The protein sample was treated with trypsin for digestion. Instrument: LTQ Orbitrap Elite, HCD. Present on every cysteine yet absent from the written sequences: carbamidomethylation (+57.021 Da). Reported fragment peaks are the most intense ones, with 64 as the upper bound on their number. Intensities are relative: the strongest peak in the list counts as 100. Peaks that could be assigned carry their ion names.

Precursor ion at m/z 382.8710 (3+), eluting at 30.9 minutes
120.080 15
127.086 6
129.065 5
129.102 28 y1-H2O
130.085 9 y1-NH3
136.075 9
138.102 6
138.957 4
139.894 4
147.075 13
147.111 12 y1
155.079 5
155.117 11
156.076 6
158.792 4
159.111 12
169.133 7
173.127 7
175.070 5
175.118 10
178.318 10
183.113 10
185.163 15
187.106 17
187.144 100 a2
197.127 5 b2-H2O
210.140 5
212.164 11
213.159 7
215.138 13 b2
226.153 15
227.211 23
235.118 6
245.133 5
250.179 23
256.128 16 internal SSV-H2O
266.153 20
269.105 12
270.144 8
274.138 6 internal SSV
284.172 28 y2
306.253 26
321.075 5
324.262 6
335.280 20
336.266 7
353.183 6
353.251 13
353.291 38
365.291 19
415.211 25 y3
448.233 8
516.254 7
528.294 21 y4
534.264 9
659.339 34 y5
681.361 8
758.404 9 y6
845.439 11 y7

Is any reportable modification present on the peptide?
No reportable modification.

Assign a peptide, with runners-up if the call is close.
TISSVMIMHK (99%)

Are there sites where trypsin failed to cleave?
None present.

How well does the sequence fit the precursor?
The error is -2.2 ppm, given a calculated m/z of 382.8718.

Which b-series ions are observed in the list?
b2.

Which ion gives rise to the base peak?
That peak, m/z 187.144, is a2: the first 2 residues (TI), charge 1+, minus CO.